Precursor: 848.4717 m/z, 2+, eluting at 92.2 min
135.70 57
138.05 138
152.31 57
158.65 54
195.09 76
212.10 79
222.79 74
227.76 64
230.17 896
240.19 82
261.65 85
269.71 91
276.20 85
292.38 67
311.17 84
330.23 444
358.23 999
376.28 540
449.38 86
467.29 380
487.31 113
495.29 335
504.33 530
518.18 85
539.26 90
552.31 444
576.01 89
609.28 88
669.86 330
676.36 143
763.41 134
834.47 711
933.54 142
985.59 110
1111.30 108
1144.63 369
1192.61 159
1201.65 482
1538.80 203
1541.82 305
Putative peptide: [TMT6plex]-QHGPNVC[Carbamidomethyl]AVQK[TMT6plex] - near certain
Formula: C67[13C]8H124N20[15N]2O20S | Calculated mass: 1694.9292 Da | Intensity explained: 77% | Bond coverage: 7 of 10 | Protein: Transforming growth factor-beta-induced protein ig-h3 (TGFBI, Q15582) | Taxon: Homo sapiens | Residues the ladder does not order: P4-N5, C7-V9
Annotation: b1 (358.23), intact tag (230.17), y5 (834.47), y1 (376.28), y2 (504.33), y9 (1201.65), a1 (330.23), b3 (552.31), a2 (467.29), y8 (1144.63), b2 (495.29), y10++ (669.86), b9 (1192.61), y6 (933.54), b5 (763.41), y2-NH3 (487.31), int PNV (311.17), int PN (212.10), int HG (195.09)

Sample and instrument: Species: Homo sapiens. The sample: material: lung tissue; clinical group: never-smoker lung adenocarcinoma without EGFR or ALK alteration; extract: tryptic peptides, high-pH reversed-phase fraction, global proteome; fraction: 18. Digestion protease: trypsin. The instrument was Q Exactive, and the fragmentation method was HCD.